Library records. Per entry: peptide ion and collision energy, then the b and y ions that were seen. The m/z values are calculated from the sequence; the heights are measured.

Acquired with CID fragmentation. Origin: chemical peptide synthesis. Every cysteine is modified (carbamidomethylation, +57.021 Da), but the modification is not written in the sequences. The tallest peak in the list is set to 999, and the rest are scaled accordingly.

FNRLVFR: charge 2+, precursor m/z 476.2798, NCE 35
175.119 = 659 y1
262.119 = 200 b2
266.156 = 10 b4++
315.690 = 20 b5++
322.187 = 480 y2
345.724 = 190 y5++
389.224 = 30 b6++
402.746 = 200 y6++
418.220 = 320 b3
421.256 = 450 y3
531.304 = 150 b4
534.340 = 869 y4
630.372 = 739 b5
690.441 = 10 y5
777.441 = 999 b6

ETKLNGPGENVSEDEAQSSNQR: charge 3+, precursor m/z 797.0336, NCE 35
303.178 = 50 y2
322.174 = 10 b6++
359.193 = 20 b3
360.175 = 10 y6++
395.694 = 70 y7++
399.211 = 30 b8++
417.220 = 210 y3
460.215 = 40 y8++
472.277 = 50 b4
504.252 = 390 y4
517.729 = 40 y9++
520.754 = 30 b10++
570.288 = 80 b11++
582.250 = 40 y10++
586.320 = 160 b5
591.284 = 999 y5
613.804 = 70 b12++
625.766 = 190 y11++
643.341 = 40 b6
675.300 = 80 y12++
678.326 = 60 b13++
719.343 = 629 y6
732.321 = 220 y13++
735.839 = 140 b14++
740.394 = 90 b7
790.380 = 350 y7
825.354 = 50 y15++
835.879 = 100 b16++
873.880 = 140 y16++
899.908 = 280 b17++
902.391 = 330 y17++
919.423 = 150 y8
926.458 = 110 b9
943.424 = 140 b18++
959.412 = 60 y18++
986.940 = 100 b19++
1015.954 = 120 y19++
1034.450 = 260 y9
1040.501 = 60 b10
1043.962 = 50 b20++
1080.002 = 60 y20++
1107.991 = 30 b21++
1139.569 = 110 b11
1163.492 = 130 y10
1226.601 = 40 b12
1250.524 = 320 y11
1349.593 = 20 y12
1355.644 = 30 b13
1599.713 = 20 b15
1670.750 = 30 b16

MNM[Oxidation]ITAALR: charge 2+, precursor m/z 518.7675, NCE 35
175.119 = 69 y1
246.091 = 655 b2
288.203 = 138 y2
359.240 = 448 y3
393.126 = 448 b3
396.226 = 207 y7++
430.277 = 999 y4
453.247 = 448 y8++
506.210 = 379 b4
531.325 = 999 y5
607.258 = 103 b5
644.409 = 792 y6
678.295 = 69 b6
749.332 = 69 b7
791.444 = 655 y7
862.416 = 69 b8
905.487 = 172 y8

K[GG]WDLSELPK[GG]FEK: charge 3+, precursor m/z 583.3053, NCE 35
276.155 = 10 y2
372.687 = 30 b5++
381.711 = 719 y5++
423.224 = 80 y3
429.224 = 40 b2
437.209 = 50 b6++
438.253 = 210 y6++
493.751 = 110 b7++
502.774 = 20 y7++
542.277 = 20 b8++
544.251 = 50 b3
546.290 = 30 y8++
602.832 = 40 y9++
657.336 = 70 b4
660.346 = 20 y10++
663.346 = 50 b9++
665.362 = 50 y4
736.880 = 20 b10++
744.367 = 90 b5
753.385 = 20 y11++
762.414 = 999 y5
801.402 = 80 b11++
873.410 = 490 b6
875.499 = 100 y6
986.494 = 210 b7
1004.541 = 20 y7

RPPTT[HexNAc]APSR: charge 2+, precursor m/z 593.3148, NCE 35
175.119 = 50 y1
254.161 = 30 b2
359.204 = 40 y3
414.217 = 270 b6++
430.241 = 30 y4
452.262 = 20 b4
462.743 = 140 b7++
506.259 = 10 b8++
515.264 = 280 y8++
734.368 = 20 y5
756.389 = 20 b5
827.426 = 130 b6
835.416 = 20 y6
924.479 = 40 b7
932.468 = 150 y7
1011.511 = 210 b8
1029.521 = 999 y8

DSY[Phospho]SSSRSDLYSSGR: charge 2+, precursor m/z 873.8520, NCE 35
319.172 = 30 y3
406.204 = 90 y4
520.760 = 20 y9++
533.128 = 20 b4
564.276 = 30 y10++
569.268 = 130 y5
607.792 = 100 y11++
620.160 = 10 b5
651.308 = 90 y12++
682.352 = 589 y6
714.769 = 10 b12++
758.285 = 40 b13++
772.823 = 60 y13++
786.796 = 10 b14++
797.379 = 70 y7
816.339 = 999 y14++
863.293 = 40 b7
884.411 = 100 y8
950.325 = 80 b8
1065.352 = 420 b9
1178.436 = 100 b10
1214.576 = 10 y11
1341.500 = 110 b11
1428.531 = 10 b12
1572.585 = 20 b14

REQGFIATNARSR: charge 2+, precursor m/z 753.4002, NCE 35
414.210 = 30 b3
489.289 = 50 y4
610.828 = 20 y11++
622.828 = 50 b11++
666.344 = 140 b12++
675.350 = 999 y12++
704.380 = 10 y6
731.383 = 160 b6
1017.511 = 20 b9
1088.548 = 10 b10
1244.649 = 20 b11

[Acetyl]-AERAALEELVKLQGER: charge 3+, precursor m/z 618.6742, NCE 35
175.119 = 20 y1
235.622 = 20 b4++
243.098 = 50 b2
271.140 = 30 b5++
327.682 = 40 b6++
361.183 = 150 y3
365.714 = 200 y6++
392.203 = 10 b7++
399.199 = 40 b3
415.248 = 110 y7++
456.725 = 60 b8++
470.236 = 40 b4
471.790 = 170 y8++
489.242 = 320 y4
513.267 = 30 b9++
536.311 = 260 y9++
541.273 = 260 b5
562.801 = 100 b10++
600.833 = 360 y10++
602.326 = 999 y5
626.848 = 30 b11++
654.357 = 180 b6
657.375 = 40 y11++
683.390 = 190 b12++
692.893 = 40 y12++
728.412 = 60 y13++
730.421 = 659 y6
747.420 = 110 b13++
783.400 = 360 b7
806.462 = 30 y14++
829.489 = 270 y7
840.452 = 60 b15++
870.984 = 30 y15++
912.442 = 539 b8
942.573 = 30 y8
1025.526 = 350 b9
1071.616 = 20 y9
1124.595 = 420 b10
1252.690 = 30 b11

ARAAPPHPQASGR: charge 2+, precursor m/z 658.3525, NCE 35
228.146 = 160 b2
232.140 = 30 y2
282.666 = 30 b6++
299.183 = 80 b3
319.172 = 40 y3
351.196 = 40 b7++
370.220 = 380 b4
376.694 = 90 y7++
390.210 = 70 y4
425.220 = 20 y8++
463.751 = 90 b9++
467.272 = 20 b5
473.746 = 709 y9++
499.270 = 100 b10++
509.265 = 60 y10++
518.268 = 40 y5
542.786 = 90 b11++
544.783 = 90 y11++
564.325 = 80 b6
571.297 = 40 b12++
615.321 = 629 y6
622.834 = 90 y12++
701.384 = 699 b7
752.380 = 70 y7
798.437 = 30 b8
849.433 = 200 y8
926.495 = 60 b9
946.485 = 999 y9
997.533 = 20 b10
1017.522 = 290 y10
1084.565 = 10 b11
1088.560 = 659 y11
1141.586 = 100 b12

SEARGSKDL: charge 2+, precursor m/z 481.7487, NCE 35
217.082 = 60 b2
247.129 = 120 y2
358.688 = 90 b7++
373.711 = 549 y7++
375.224 = 40 y3
416.201 = 999 b8++
438.233 = 20 y8++
444.220 = 60 b4
501.242 = 40 b5
519.277 = 20 y5
588.274 = 80 b6
675.378 = 10 y6
716.369 = 310 b7
746.416 = 70 y7
831.396 = 20 b8